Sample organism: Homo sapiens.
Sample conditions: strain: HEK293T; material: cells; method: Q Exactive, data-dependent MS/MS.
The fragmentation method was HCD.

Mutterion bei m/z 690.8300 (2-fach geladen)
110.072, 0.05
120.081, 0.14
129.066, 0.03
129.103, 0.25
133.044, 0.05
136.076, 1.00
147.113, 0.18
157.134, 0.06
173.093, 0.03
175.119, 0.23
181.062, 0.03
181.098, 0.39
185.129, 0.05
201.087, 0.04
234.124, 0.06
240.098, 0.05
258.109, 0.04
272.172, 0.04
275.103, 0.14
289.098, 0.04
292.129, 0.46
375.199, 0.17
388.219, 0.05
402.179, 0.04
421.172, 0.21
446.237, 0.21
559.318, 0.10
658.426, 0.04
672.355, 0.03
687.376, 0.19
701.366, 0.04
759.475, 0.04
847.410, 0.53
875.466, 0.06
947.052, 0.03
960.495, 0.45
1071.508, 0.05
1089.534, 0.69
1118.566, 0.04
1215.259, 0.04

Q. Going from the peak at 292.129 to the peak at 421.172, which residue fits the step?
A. The gap is 129.043, which matches glutamate (E), residue mass 129.043.

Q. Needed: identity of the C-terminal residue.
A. Residue: arginine (R).

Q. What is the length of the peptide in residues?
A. 11 amino acid residues.

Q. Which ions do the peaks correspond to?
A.
  175.119 y1+
  375.199 y3+
  446.237 y4+
  559.318 y5+
  687.376 y6+
  847.410 y7+
  960.495 y8+
  1089.534 y9+
  292.129 b2+
  421.172 b3+
  275.103 b2-NH3+
  157.134 int LA-CO
  173.093 int AE-CO
  185.129 int LA
  201.087 int AE
  240.098 int QE-H2O
  258.109 int QE
  289.098 int C(+57.02)Q
  402.179 int LC(+57.02)Q
  133.044 C(cam) immonium
  136.076 Y immonium

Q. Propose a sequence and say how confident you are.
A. YQELC(+57.02)QLAAER (99%)

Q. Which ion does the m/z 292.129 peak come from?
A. What appears at m/z 292.129 is b2+, namely the first 2 residues (YQ), charge 1+.

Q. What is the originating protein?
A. Spectrin beta chain, non-erythrocytic 1 (SPTBN1, Q01082), residues 620 to 630.